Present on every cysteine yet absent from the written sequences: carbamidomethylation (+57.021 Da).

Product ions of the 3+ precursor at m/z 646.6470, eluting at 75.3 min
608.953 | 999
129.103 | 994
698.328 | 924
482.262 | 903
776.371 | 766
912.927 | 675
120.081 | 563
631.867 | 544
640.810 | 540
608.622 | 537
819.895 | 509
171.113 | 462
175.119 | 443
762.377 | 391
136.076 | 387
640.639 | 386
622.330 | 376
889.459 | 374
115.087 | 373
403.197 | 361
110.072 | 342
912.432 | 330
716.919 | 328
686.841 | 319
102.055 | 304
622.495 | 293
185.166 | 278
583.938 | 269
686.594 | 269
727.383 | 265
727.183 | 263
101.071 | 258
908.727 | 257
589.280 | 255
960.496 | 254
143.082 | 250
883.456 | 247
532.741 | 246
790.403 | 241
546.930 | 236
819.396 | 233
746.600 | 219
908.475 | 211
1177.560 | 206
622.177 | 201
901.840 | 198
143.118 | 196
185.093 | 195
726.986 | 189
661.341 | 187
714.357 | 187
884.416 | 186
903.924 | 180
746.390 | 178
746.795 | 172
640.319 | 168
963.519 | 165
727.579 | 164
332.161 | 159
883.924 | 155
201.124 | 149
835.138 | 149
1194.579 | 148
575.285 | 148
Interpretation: IGEN[Deamidated]KDAMDGWFRLER, 90%; else IGENKDAMDGWFRLER with an M+1 precursor, 5%
Elemental formula: C84H128N24O27S
Precursor mass error: +4.7 ppm
Bond coverage: 8 of 15
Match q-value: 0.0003
Order taken from the database: A7-D9, G10-E15
Assigned peaks (best match): 102.055 imm E, 120.081 imm F, 143.118 a2, 171.113 b2, 175.119 y1, 482.262 y7++, 546.930 y13+++, 608.953 y15+++, 640.639 parent-H2O+++, 640.810 y10++, 698.328 y11++, 762.377 y12++, 819.895 y13++, 884.416 y14++, 889.459 y6-NH3, 903.924 y15-H2O++, 912.927 y15++, 963.519 y7

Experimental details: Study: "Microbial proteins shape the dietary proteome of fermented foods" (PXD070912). The proteins had been digested by trypsin. MS/MS on Orbitrap Exploris 480, fragmentation by HCD.